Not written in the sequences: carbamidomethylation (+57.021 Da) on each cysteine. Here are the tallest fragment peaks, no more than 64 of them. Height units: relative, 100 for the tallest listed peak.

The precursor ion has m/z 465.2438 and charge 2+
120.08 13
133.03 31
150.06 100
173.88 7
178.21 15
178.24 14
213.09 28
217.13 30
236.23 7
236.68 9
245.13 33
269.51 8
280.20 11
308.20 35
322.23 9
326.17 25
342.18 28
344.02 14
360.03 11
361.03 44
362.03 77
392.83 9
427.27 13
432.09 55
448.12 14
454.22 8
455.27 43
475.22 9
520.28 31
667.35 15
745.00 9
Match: FPPIPDLM
Confidence in the match: 98%
Not ruled out: -
Modifications: none
Molecular formula: C45H68N8O11S
Matched intensity: 50%
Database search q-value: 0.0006
From protein: Uncharacterized protein LOC113496237 (LOC113496237, A0A7E5VS76)
Position in protein: 194-201
Organism: Trichoplusia ni
Precursor neutral mass: 928.473 Da
Specificity: one end was not made by the enzyme
Annotated peaks:
150.06 y1
455.27 b4
308.20 internal-PPI
245.13 b2
520.28 internal-PPIPD
217.13 a2
342.18 b3
326.17 internal-IPD
667.35 b6
427.27 a4
120.08 imm F
475.22 y4

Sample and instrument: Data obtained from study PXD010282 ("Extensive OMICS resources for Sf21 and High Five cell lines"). Organisms in this study: Spodoptera frugiperda and Trichoplusia ni. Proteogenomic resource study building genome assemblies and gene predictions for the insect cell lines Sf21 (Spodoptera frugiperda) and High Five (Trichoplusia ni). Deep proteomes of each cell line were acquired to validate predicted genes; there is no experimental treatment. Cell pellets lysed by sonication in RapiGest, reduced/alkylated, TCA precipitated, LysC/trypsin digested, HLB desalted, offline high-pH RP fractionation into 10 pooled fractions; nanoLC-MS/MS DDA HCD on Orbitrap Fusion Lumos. Sample conditions: strain: High Five; material: cells; extract: tryptic peptides, high pH reversed-phase prefractionated; method: MaxQuant Andromeda peak list, HCD FTMS. Peptides were generated by digestion with trypsin. Note that fragments of known charge are reported as if singly charged.